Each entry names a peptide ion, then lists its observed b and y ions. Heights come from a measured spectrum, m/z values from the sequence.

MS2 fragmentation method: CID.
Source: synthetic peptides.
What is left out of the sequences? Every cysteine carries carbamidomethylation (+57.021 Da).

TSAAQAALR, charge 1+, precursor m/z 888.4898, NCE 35
260.124 = 5% [b3]
288.203 = 28% [y2]
331.161 = 38% [b4]
359.240 = 30% [y3]
430.277 = 68% [y4]
459.220 = 37% [b5]
530.257 = 87% [b6]
558.336 = 42% [y5]
601.294 = 100% [b7]
629.373 = 83% [y6]
700.410 = 98% [y7]
714.378 = 58% [b8]
787.442 = 77% [y8]

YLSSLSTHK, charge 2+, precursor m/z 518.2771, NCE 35
277.155 = 19% [b2]
284.172 = 1% [y2]
364.187 = 5% [b3]
380.203 = 12% [y7++]
385.219 = 2% [y3]
436.745 = 9% [y8++]
472.251 = 12% [y4]
564.303 = 2% [b5]
585.336 = 7% [y5]
672.367 = 13% [y6]
759.400 = 100% [y7]
872.484 = 3% [y8]
889.441 = 4% [b8]

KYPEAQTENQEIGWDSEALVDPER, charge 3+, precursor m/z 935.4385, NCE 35
292.166 = 2% [b2]
304.162 = 1% [y2]
359.182 = 2% [b6++]
400.219 = 1% [y7++]
401.214 = 79% [y3]
474.227 = 1% [b8++]
516.241 = 81% [y4]
518.261 = 8% [b4]
531.249 = 2% [b9++]
565.770 = 2% [y10++]
589.298 = 7% [b5]
595.278 = 3% [b10++]
615.310 = 49% [y5]
658.810 = 4% [y11++]
659.799 = 13% [b11++]
687.320 = 4% [y12++]
716.341 = 17% [b12++]
717.357 = 14% [b6]
728.394 = 43% [y6]
743.862 = 10% [y13++]
744.852 = 11% [b13++]
799.431 = 47% [y7]
808.384 = 2% [y14++]
818.404 = 6% [b7]
837.892 = 27% [b14++]
872.413 = 13% [y15++]
895.405 = 22% [b15++]
928.473 = 5% [y8]
947.447 = 6% [b8]
993.956 = 2% [y17++]
1003.442 = 27% [b17++]
1015.505 = 29% [y9]
1038.961 = 41% [b18++]
1044.479 = 4% [y18++]
1061.490 = 8% [b9]
1095.503 = 40% [b19++]
1108.509 = 3% [y19++]
1130.532 = 42% [y10]
1144.027 = 4% [y20++]
1145.037 = 100% [b20++]
1189.548 = 5% [b10]
1202.551 = 75% [b21++]
1208.549 = 2% [y21++]
1257.075 = 9% [y22++]
1315.598 = 8% [b23++]
1316.612 = 19% [y11]
1318.591 = 15% [b11]
1338.607 = 2% [y23++]
1373.633 = 32% [y12]
1431.675 = 16% [b12]
1486.717 = 5% [y13]
1488.697 = 7% [b13]
1615.760 = 2% [y14]
1674.776 = 2% [b14]

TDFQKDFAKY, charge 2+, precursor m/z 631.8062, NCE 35
182.081 = 3% [y1]
217.082 = 8% [b2]
310.176 = 16% [y2]
310.656 = 3% [b5++]
364.150 = 7% [b3]
381.213 = 10% [y3]
441.703 = 3% [b7++]
450.235 = 13% [y7++]
477.222 = 2% [b8++]
492.209 = 10% [b4]
523.769 = 100% [y8++]
528.282 = 35% [y4]
541.269 = 38% [b9++]
581.282 = 8% [y9++]
620.304 = 5% [b5]
643.309 = 11% [y5]
735.331 = 31% [b6]
771.404 = 21% [y6]
882.399 = 16% [b7]
899.462 = 12% [y7]
953.436 = 73% [b8]
1046.531 = 9% [y8]
1081.531 = 5% [b9]

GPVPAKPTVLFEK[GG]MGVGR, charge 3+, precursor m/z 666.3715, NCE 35
232.140 = 8% [y2]
254.150 = 9% [b3]
260.139 = 1% [y5++]
275.671 = 3% [b6++]
324.197 = 2% [b7++]
331.209 = 8% [y3]
374.721 = 4% [b8++]
381.208 = 8% [y6++]
388.230 = 26% [y4]
422.240 = 7% [b5]
424.255 = 3% [b9++]
445.729 = 5% [y7++]
480.797 = 3% [b10++]
519.271 = 59% [y5]
550.335 = 5% [b6]
554.332 = 8% [b11++]
575.805 = 17% [y9++]
618.853 = 12% [b12++]
625.340 = 11% [y10++]
647.388 = 31% [b7]
724.390 = 3% [y12++]
739.922 = 17% [b13++]
748.435 = 9% [b8]
761.409 = 21% [y6]
788.437 = 9% [y13++]
805.442 = 36% [b14++]
823.956 = 4% [y14++]
833.953 = 7% [b15++]
847.504 = 16% [b9]
872.482 = 100% [y15++]
883.487 = 35% [b16++]
890.451 = 15% [y7]
911.998 = 21% [b17++]
922.017 = 6% [y16++]
960.588 = 24% [b10]
970.543 = 4% [y17++]
1037.520 = 12% [y8]
1107.656 = 9% [b11]
1150.604 = 1% [y9]
1236.699 = 4% [b12]

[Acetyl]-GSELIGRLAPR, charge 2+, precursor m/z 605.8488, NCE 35
175.119 = 7% [y1]
187.071 = 2% [b2]
272.172 = 23% [y2]
306.701 = 2% [y5++]
316.114 = 57% [b3]
335.211 = 5% [y6++]
343.209 = 22% [y3]
378.206 = 2% [b7++]
391.753 = 9% [y7++]
429.198 = 52% [b4]
448.295 = 100% [y8++]
456.293 = 39% [y4]
470.267 = 1% [b9++]
512.817 = 7% [y9++]
542.282 = 14% [b5]
556.333 = 8% [y10++]
599.304 = 1% [b6]
669.415 = 13% [y6]
755.405 = 25% [b7]
782.500 = 6% [y7]
868.489 = 18% [b8]
895.584 = 3% [y8]
939.526 = 80% [b9]
1036.579 = 14% [b10]

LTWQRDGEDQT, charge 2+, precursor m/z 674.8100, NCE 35
215.139 = 3% [b2]
248.124 = 6% [y2]
363.151 = 5% [y3]
401.218 = 2% [b3]
492.194 = 2% [y4]
493.738 = 2% [b8++]
529.277 = 8% [b4]
549.215 = 8% [y5]
551.252 = 27% [b9++]
567.744 = 82% [y9++]
615.281 = 100% [b10++]
618.268 = 11% [y10++]
664.242 = 7% [y6]
685.378 = 25% [b5]
800.405 = 16% [b6]
820.343 = 33% [y7]
857.426 = 8% [b7]
948.402 = 18% [y8]
986.469 = 40% [b8]
1101.496 = 34% [b9]
1134.481 = 20% [y9]
1229.555 = 2% [b10]
1235.529 = 2% [y10]

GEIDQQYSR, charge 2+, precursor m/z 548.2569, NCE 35
175.119 = 5% [y1]
187.071 = 10% [b2]
262.151 = 19% [y2]
300.155 = 11% [b3]
341.169 = 3% [y5++]
415.182 = 10% [b4]
425.214 = 29% [y3]
455.225 = 100% [y7++]
519.746 = 1% [y8++]
553.273 = 3% [y4]
671.299 = 14% [b6]
681.331 = 22% [y5]
796.358 = 71% [y6]
834.363 = 16% [b7]
909.442 = 23% [y7]
921.395 = 6% [b8]

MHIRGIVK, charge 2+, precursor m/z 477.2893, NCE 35
147.113 = 14% [y1]
246.181 = 13% [y2]
269.107 = 42% [b2]
354.702 = 16% [b6++]
359.265 = 2% [y3]
382.191 = 13% [b3]
404.237 = 39% [b7++]
411.769 = 34% [y7++]
416.287 = 8% [y4]
538.292 = 5% [b4]
572.388 = 16% [y5]
595.313 = 4% [b5]
685.472 = 52% [y6]
708.397 = 42% [b6]
807.466 = 100% [b7]
822.531 = 10% [y7]

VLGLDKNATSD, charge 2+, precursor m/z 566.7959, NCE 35
213.160 = 23% [b2]
221.077 = 17% [y2]
270.181 = 13% [b3]
318.153 = 1% [y6++]
322.124 = 7% [y3]
370.719 = 3% [b7++]
375.667 = 1% [y7++]
383.265 = 12% [b4]
393.162 = 3% [y4]
406.237 = 4% [b8++]
432.209 = 3% [y8++]
456.761 = 7% [b9++]
460.720 = 10% [y9++]
498.292 = 12% [b5]
500.277 = 42% [b10++]
507.205 = 7% [y5]
517.262 = 16% [y10++]
626.387 = 6% [b6]
635.299 = 7% [y6]
740.430 = 4% [b7]
750.326 = 45% [y7]
811.467 = 14% [b8]
863.411 = 9% [y8]
912.515 = 38% [b9]
920.432 = 100% [y9]
999.547 = 3% [b10]
1033.516 = 1% [y10]

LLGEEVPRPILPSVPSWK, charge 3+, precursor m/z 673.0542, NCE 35
227.175 = 5% [b2]
400.719 = 4% [y7++]
413.239 = 2% [b4]
447.756 = 1% [b8++]
457.261 = 1% [y8++]
517.277 = 2% [y4]
542.282 = 3% [b5]
552.824 = 3% [b10++]
609.366 = 6% [b11++]
616.345 = 2% [y5]
640.380 = 3% [y11++]
641.350 = 8% [b6]
657.893 = 2% [b12++]
688.906 = 23% [y12++]
703.377 = 1% [y6]
738.403 = 7% [b7]
800.430 = 7% [y7]
802.962 = 14% [y14++]
842.985 = 2% [b16++]
867.483 = 3% [y15++]
895.994 = 100% [y16++]
936.025 = 1% [b17++]
952.536 = 10% [y17++]
991.557 = 1% [b9]
1217.725 = 2% [b11]

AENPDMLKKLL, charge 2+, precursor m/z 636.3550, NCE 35
201.087 = 7% [b2]
245.186 = 10% [y2]
315.130 = 10% [b3]
373.281 = 14% [y3]
430.767 = 5% [y7++]
479.294 = 17% [y8++]
501.376 = 12% [y4]
514.266 = 15% [b9++]
527.210 = 14% [b5]
536.315 = 76% [y9++]
570.808 = 100% [b10++]
600.836 = 7% [y10++]
614.460 = 16% [y5]
658.250 = 3% [b6]
745.500 = 12% [y6]
771.334 = 10% [b7]
860.527 = 5% [y7]
899.429 = 8% [b8]
957.580 = 34% [y8]
1027.524 = 21% [b9]
1071.623 = 5% [y9]
1140.608 = 2% [b10]

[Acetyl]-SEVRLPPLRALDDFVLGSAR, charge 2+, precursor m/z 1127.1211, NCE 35
503.294 = 1% [y5]
514.262 = 4% [b4]
627.346 = 3% [b5]
695.396 = 11% [b12++]
749.430 = 46% [y7]
752.910 = 11% [b13++]
864.457 = 100% [y8]
961.031 = 3% [b17++]
979.484 = 4% [y9]
998.079 = 17% [y18++]
1004.547 = 2% [b18++]
1040.065 = 44% [b19++]
1062.600 = 1% [y19++]
1090.637 = 4% [b9]
1092.568 = 1% [y10]
1163.605 = 2% [y11]
1274.758 = 3% [b11]
1389.785 = 71% [b12]
1504.812 = 10% [b13]
1626.896 = 2% [y15]

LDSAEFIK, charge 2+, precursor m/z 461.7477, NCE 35
147.113 = 5% [y1]
229.118 = 44% [b2]
260.197 = 2% [y2]
316.150 = 4% [b3]
347.692 = 2% [y6++]
387.187 = 1% [b4]
407.265 = 6% [y3]
516.230 = 2% [b5]
536.308 = 13% [y4]
607.345 = 9% [y5]
663.298 = 2% [b6]
694.377 = 100% [y6]
776.383 = 5% [b7]
809.404 = 18% [y7]